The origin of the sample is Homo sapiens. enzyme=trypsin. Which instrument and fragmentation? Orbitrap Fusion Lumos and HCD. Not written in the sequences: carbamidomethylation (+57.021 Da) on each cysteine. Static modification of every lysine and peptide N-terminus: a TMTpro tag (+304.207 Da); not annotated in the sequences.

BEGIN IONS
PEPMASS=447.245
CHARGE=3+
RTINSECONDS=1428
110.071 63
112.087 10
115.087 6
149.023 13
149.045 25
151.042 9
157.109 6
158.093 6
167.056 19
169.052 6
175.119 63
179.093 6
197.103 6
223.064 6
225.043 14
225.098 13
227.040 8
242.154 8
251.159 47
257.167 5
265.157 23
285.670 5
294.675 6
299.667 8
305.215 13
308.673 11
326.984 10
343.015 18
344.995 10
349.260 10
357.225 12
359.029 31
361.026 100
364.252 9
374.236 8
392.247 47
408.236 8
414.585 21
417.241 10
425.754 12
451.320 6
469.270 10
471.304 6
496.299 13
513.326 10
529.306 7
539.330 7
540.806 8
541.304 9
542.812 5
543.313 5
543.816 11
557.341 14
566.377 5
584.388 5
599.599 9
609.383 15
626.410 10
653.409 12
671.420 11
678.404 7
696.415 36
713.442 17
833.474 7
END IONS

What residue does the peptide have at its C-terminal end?
Arginine [R].

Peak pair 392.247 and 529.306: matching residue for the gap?
The gap is 137.059, which matches histidine (H), residue mass 137.059.

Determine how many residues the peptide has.
Residues: 8.

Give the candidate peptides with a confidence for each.
SHSLS(ph)IRR
Estimated confidence: 0.95

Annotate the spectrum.
110.07 immonium H; 112.09 immonium R-NH3; 157.11 y1-H2O; 158.09 y1-NH3; 175.12 y1; 257.17 y4-H3PO4++; 265.16 b2++; 299.67 b3-H2O++; 305.22 tag ion; 308.67 b3++; 357.23 y6-H3PO4++; 364.25 a1; 392.25 b1; 414.59 precursor-H3PO4+++; 425.75 y7-H3PO4++; 513.33 y4-H3PO4; 529.31 b2; 626.41 y5-H3PO4; 713.44 y6-H3PO4

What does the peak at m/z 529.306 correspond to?
It is b2 at m/z 529.306: the first 2 residues (SH), charge 1+.

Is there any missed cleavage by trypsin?
No cut occurred after R7, so the count is 1.